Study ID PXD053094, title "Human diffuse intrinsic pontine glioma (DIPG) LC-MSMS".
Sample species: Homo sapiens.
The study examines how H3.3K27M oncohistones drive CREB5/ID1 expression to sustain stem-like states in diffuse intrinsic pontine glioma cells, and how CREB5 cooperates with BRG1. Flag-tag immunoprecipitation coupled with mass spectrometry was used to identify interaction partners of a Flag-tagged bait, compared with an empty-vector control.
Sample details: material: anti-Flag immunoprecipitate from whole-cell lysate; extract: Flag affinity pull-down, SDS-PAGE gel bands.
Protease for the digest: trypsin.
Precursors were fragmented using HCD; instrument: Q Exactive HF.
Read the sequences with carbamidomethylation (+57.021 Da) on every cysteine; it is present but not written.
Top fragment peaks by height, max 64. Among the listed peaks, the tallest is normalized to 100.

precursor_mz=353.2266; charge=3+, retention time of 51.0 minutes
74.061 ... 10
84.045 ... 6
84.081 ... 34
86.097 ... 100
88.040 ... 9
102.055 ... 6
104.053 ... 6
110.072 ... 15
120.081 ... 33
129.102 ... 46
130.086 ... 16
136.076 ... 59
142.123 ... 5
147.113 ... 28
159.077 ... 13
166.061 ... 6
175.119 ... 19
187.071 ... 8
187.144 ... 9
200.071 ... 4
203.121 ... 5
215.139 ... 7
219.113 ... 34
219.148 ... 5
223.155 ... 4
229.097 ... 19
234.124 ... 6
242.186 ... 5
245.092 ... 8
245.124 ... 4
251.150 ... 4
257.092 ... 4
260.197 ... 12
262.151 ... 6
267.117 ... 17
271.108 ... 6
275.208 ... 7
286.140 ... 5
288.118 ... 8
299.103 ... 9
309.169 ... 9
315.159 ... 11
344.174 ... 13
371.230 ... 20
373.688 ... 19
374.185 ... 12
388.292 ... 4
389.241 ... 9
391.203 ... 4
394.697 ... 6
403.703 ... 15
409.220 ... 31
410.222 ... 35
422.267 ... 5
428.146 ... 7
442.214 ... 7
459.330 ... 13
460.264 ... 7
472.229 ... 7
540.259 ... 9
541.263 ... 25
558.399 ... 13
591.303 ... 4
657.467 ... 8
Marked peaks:
74.061  y1^2
84.045  imm(E-H2O)
84.081  imm(K-NH3)
86.097  imm(L/I)
102.055  imm(E)
129.102  y1-H2O
130.086  y1-NH3
147.113  y1
187.144  a2
215.139  b2
275.208  y2
286.140  int. GEV
288.118  int. TGE
388.292  y3
422.267  y8^2
459.330  y4
558.399  y5
657.467  y6
Proposed sequence: LTGEVVALKK
Conf.: very high, 99%
Could also be: none close
PTMs: none
Monoisotopic mass: 1056.6543 Da
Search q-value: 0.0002
Protein match: Cyclin-dependent kinase 2 (CDK2, P24941)
Taxon: Homo sapiens
Neutral mass: 1056.658 Da
Order not shown by the fragments: L1-T2, G3-E4